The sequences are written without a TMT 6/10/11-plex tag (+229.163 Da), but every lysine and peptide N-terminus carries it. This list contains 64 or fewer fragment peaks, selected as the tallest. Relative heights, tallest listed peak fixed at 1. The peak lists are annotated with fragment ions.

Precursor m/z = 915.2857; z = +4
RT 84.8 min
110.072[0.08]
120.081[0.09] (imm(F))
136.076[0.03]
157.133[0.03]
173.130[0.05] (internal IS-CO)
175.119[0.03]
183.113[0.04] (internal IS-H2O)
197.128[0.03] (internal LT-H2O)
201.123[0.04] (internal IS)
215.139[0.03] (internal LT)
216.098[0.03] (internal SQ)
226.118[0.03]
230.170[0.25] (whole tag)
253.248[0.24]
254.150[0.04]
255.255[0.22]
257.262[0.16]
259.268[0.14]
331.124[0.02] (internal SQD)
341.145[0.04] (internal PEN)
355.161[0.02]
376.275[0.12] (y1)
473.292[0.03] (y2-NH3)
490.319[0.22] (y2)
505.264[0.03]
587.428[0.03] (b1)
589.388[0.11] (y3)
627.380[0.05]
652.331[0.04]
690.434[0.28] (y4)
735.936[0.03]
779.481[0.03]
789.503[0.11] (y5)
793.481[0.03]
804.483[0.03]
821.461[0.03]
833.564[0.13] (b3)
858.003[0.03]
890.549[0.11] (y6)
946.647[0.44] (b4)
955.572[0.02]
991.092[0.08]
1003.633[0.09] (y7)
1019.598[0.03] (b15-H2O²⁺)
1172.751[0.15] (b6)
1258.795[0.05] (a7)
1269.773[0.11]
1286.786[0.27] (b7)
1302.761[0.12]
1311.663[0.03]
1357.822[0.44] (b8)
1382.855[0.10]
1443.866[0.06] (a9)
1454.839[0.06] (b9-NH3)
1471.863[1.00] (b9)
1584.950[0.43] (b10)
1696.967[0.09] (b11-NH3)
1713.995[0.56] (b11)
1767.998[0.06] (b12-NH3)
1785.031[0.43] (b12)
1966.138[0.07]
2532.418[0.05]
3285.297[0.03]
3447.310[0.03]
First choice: KFVLPENANIEAISAISQDGVLTVTVNK, probability 0.99
Modifications: only the fixed ones | Precursor error: +4.8 ppm | Explained intensity: 75% | Bond coverage: 17 of 27 | Precursor neutral mass: 3657.114 Da | Order not shown by the fragments: F2-V3, P5-E6, I13-V21

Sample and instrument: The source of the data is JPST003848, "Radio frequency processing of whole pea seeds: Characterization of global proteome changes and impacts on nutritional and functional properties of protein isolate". The sample under study is from Lathyrus oleraceus subsp. oleraceus. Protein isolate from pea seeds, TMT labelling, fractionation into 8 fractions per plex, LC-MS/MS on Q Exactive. Conditions of this sample: material: seed protein isolate. The proteins underwent trypsin digestion. Analysis was carried out on Q Exactive.